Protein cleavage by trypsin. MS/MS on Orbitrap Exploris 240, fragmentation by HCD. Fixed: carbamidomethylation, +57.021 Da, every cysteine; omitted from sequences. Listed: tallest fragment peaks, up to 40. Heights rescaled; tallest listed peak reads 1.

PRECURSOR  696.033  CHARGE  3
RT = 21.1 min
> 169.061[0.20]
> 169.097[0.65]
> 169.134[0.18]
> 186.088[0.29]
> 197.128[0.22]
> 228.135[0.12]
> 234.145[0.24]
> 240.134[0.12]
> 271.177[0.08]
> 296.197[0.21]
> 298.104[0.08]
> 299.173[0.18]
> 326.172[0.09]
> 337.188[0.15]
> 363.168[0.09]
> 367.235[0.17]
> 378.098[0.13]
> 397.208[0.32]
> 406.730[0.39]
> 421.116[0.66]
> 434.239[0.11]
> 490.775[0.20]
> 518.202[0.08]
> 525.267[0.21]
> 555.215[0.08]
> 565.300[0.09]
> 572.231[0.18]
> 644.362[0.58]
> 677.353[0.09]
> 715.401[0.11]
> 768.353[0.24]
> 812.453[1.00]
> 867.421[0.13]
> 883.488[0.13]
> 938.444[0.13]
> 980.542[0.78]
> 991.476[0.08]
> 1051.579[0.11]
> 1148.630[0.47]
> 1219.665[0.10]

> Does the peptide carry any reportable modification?
The answer is no.

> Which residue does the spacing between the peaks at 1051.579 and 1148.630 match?
The residue matching the gap of 97.051 is proline (P), residue mass 97.053.

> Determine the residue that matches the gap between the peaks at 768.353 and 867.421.
The gap comes to 99.068. The residue that fits is valine (V), residue mass 99.068.

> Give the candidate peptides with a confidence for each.
GQEDAAPVVAPAPAPAPEVATK
P(correct): 0.99

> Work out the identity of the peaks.
b2-NH3 169.061, int(AP) 169.097, int(PV-CO) 169.134, b2 186.088, int(PV) 197.128, int(AAP) 240.134, int(PVV) 296.197, b3-NH3 298.104, int(PEV) 326.172, int(APAP) 337.188, int(APVV) 367.235, int(APEV) 397.208, y8(2+) 406.730, int(PAPAP) 434.239, y10(2+) 490.775, int(PAPEVA) 565.300, b6 572.231, y6 644.362, y7 715.401, b8 768.353, y8 812.453, b9 867.421, y9 883.488, y10 980.542, y11 1051.579, y12 1148.630, y13 1219.665

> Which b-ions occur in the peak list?
b2, b6, b8 and b9.

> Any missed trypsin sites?
No, none.

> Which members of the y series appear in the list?
y6, y7, y8, y9, y10, y11, y12 and y13.